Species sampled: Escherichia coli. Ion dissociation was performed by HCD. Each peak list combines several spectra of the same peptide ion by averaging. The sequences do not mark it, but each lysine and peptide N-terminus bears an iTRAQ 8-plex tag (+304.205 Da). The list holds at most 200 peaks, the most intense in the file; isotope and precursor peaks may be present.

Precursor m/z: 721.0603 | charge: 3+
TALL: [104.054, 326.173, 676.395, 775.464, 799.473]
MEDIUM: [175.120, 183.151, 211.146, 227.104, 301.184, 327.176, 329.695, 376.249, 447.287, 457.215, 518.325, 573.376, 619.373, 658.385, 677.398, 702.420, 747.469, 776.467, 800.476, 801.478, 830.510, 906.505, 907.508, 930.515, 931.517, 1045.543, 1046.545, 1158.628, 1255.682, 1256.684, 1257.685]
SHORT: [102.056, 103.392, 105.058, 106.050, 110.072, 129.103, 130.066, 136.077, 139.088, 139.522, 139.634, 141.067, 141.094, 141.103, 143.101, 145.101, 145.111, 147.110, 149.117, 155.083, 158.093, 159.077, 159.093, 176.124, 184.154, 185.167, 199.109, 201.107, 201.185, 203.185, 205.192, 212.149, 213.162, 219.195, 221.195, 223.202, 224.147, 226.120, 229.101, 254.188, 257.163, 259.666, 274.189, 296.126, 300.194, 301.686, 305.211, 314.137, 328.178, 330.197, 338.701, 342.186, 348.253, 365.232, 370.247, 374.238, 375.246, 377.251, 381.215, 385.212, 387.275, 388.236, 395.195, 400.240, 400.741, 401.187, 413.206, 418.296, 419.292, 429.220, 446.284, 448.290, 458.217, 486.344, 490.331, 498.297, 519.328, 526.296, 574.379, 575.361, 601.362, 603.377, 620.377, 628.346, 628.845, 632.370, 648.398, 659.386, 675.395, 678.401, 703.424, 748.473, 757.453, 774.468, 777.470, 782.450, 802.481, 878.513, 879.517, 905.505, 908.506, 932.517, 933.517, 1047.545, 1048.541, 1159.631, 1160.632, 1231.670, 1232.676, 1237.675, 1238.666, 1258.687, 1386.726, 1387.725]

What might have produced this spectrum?
- AAATGVMPLDMPESVLVR - 99%

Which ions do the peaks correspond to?
b5 676.395, internal-PLD 326.173, b6 775.464, y7 799.473, M immonium 104.054, y11 1255.682, internal-PL-CO 183.151, b1 376.249, y8 930.515, y7 iso1 800.476, y11 iso1 1256.684, b2 447.287, b7 906.505, y9 1045.543, y1 175.120, b6 iso1 776.467, b5 iso1 677.398, b3 518.325, y8 iso1 931.517, y5 573.376, y9 iso1 1046.545, a6 747.469, y11 iso2 1257.685, internal-PL 211.146, b7 iso1 907.508, internal-PLD iso1 327.176, b5-H2O 658.385, b4 619.373, internal-MPLD 457.215, y10 1158.628, internal-PE 227.104, y6 702.420, y7 iso2 801.478, internal-PES 314.137, y9 iso2 1047.545, y7++ 400.240, y10 iso1 1159.631, y8 iso2 932.517, internal-PE-CO 199.109, y5 iso1 574.379, b6 iso2 777.470, a6 iso1 748.473, cleaved tag 305.211, b2 iso1 448.290, y3 387.275, internal-PES-H2O 296.126, b4-H2O 601.362, b3 iso1 519.328, b5 iso2 678.401, b7 iso2 908.506, y11 iso3 1258.687, internal-PL-CO iso1 184.154, internal-PESV 413.206, b1 iso1 377.251, y2 274.189, internal-PESVL 526.296, a2 419.292, y1-NH3 158.093, b5-H2O iso1 659.386, a3 490.331, y7-NH3 782.450, internal-MPLD iso1 458.217, y2-NH3 257.163, y6 iso1 703.424, b4 iso1 620.377, a1 348.253, a7 878.513, y7++ iso1 400.741, b10 1231.670, y4 486.344, y10 iso2 1160.632, internal-MPL 342.186, y11++ 628.346, y12 1386.726, y3-NH3 370.247, internal-MP-CO 201.107, y11-NH3 1238.666, y9 iso3 1048.541, internal-VL 213.162, y12 iso1 1387.725, M immonium iso1 105.058, y11-H2O 1237.675, internal-MP 229.101, b10 iso1 1232.676, b6-H2O 757.453, internal-SVL 300.194, internal-PLD iso2 328.178, internal-VL-CO 185.167, a5 648.398, y8 iso3 933.517, E immonium 102.056, y11++ iso1 628.845, internal-PL iso1 212.149, internal-TG-H2O 141.067, y7 iso3 802.481, a7 iso1 879.517, y1 iso1 176.124, internal-TG 159.077

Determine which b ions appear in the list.
b1, b2, b3, b4, b5, b6, b7 and b10.

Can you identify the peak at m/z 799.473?
The signal at m/z 799.473 corresponds to y7, namely the last 7 residues (PESVLVR), charge 1+.